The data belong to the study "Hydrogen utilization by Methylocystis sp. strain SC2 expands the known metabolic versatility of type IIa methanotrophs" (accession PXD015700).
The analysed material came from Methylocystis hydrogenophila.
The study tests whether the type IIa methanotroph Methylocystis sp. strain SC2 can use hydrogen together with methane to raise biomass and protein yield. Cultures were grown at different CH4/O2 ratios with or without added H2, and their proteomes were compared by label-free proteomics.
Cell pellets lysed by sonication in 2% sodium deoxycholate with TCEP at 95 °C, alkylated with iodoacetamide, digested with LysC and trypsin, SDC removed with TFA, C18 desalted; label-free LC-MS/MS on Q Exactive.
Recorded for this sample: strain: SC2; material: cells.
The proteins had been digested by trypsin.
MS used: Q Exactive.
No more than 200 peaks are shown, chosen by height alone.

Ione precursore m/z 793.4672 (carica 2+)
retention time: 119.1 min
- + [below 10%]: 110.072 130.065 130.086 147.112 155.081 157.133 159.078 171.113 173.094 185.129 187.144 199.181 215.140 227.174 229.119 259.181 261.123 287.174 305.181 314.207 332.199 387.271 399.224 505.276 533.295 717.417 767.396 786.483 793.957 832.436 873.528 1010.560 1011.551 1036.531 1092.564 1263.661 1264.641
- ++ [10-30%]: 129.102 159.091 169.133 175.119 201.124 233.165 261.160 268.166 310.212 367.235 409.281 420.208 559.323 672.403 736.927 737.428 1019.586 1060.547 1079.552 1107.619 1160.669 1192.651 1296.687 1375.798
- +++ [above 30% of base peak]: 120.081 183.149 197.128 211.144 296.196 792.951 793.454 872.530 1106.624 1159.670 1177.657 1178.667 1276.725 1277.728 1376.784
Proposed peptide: IPVVASFSIIGDLVR, probability 99%
Mods: none
Molecular formula: C74H124N18O20
Monoisotopic mass: 1584.9239 Da
Cleavages seen: 10 of 14
Precursor neutral mass: 1584.920 Da
Peak labels:
120.081	imm F
159.078	internal AS
169.133	internal PV-CO
171.113	internal VA
175.119	y1
183.149	a2
197.128	internal PV
199.181	internal II-CO
201.124	internal SI
211.144	b2
227.174	internal II
229.119	internal DL
296.196	internal PVV
310.212	b3
314.207	internal SII
367.235	internal PVVA
387.271	y3
399.224	internal IIGD
409.281	b4
559.323	y5
672.403	y6
736.927	y14 2+
737.428	y14 2+ M+1
1019.586	y9
1106.624	y10
1107.619	y10 M+1
1177.657	y11
1178.667	y11 M+1
1276.725	y12
1277.728	y12 M+1
1375.798	y13